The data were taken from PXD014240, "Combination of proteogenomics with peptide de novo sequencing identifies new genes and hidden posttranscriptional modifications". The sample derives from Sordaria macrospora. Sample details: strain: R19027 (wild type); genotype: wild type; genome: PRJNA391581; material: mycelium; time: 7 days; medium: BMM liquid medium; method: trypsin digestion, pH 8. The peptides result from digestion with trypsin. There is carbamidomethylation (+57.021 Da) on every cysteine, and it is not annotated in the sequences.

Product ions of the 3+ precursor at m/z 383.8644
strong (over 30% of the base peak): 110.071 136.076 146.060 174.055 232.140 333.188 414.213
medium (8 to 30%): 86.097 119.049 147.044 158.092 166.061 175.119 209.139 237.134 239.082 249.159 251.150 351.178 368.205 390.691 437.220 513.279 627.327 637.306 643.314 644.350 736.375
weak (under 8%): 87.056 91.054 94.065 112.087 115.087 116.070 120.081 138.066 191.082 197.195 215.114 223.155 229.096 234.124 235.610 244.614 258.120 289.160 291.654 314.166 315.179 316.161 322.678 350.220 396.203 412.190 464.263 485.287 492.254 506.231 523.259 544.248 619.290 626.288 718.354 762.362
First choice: YIHVNW[+3.9949]TGR
Est. probability: 0.90
Alternative assignments: none found
Molecular formula: C52H76N16O14
Theoretical neutral mass: 1148.5727 Da
Mass error: -1.1 ppm
From protein: 6-phosphogluconate dehydrogenase, decarboxylating (SMACR_02832, A0A8S9A005)
Neutral mass: 1148.571 Da
Fragment annotation: {"y1+": 175.119, "y2+": 232.140, "y3+": 333.188, "y4+": 523.259, "y5+": 637.306, "y6+": 736.375, "y7++": 437.220, "b3+": 414.213, "b4+": 513.279, "b5+": 627.327, "b5++": 314.166, "y1-NH3+": 158.092, "y2-NH3+": 215.114, "y3-H2O+": 315.179, "y3-NH3+": 316.161, "y4-NH3+": 506.231, "y5-H2O+": 619.290, "y6-H2O+": 718.354, "b3-H2O+": 396.203, "a2+": 249.159, "a4+": 485.287, "HV-CO internal": 209.139, "IH-CO internal": 223.155, "HV internal": 237.134, "IH internal": 251.150, "IHV internal": 350.220, "HVN internal": 351.178, "IHVN internal": 464.263, "immonium L/I": 86.097, "immonium N": 87.056, "immonium H": 110.071, "immonium R-NH3": 112.087, "immonium Y": 136.076}